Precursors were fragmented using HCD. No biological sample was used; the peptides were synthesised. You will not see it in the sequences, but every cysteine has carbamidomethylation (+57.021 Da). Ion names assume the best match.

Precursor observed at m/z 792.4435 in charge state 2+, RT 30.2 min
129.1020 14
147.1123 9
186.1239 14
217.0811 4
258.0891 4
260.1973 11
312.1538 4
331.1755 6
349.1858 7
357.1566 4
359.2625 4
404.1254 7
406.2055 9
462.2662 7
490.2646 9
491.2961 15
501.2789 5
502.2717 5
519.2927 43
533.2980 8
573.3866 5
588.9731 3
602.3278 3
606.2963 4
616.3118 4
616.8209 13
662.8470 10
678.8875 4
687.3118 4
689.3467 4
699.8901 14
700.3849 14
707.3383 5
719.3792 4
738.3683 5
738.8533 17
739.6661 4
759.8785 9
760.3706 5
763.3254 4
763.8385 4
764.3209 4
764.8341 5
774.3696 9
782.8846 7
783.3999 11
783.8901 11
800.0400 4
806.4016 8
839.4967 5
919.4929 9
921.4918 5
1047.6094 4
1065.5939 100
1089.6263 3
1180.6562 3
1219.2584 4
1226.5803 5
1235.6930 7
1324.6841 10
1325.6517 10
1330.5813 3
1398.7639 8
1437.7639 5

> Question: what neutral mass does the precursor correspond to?
Evaluating 2 × (m/z − 1.00728) gives 1582.872 Da.

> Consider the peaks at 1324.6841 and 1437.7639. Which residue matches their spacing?
The step is 113.0798; leucine or isoleucine (L/I) has residue mass 113.0841 and matches it.

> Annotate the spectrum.
y1-H2O+ = 129.1020 | y1+ = 147.1123 | b2+ = 186.1239 | y2+ = 260.1973 | b3-H2O+ = 331.1755 | b3+ = 349.1858 | y3+ = 359.2625 | b4+ = 406.2055 | int. KYGI = 462.2662 | a5+ = 491.2961 | b5-H2O+ = 501.2789 | b5-NH3+ = 502.2717 | b5+ = 519.2927 | y9++ = 533.2980 | y5+ = 573.3866 | b12++ = 662.8470 | y12++ = 699.8901 | int. PEHETL = 707.3383 | b13++ = 719.3792 | y7+ = 839.4967 | y9+ = 1065.5939 | y11+ = 1235.6930 | b12+ = 1324.6841 | y12+ = 1398.7639 | b13+ = 1437.7639

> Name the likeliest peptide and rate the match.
{"GKYGIPEHETLVLK": "99%"}

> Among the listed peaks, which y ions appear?
y1, y2, y3, y5, y7, y9, y11 and y12.

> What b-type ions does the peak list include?
b2, b3, b4, b5, b12 and b13.

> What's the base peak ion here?
Ion: y9+. m/z: 1065.5939. Corresponds to the last 9 residues (PEHETLVLK), charge 1+.

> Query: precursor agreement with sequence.
Since the calculated m/z is 792.4432, the error works out to +0.3 ppm.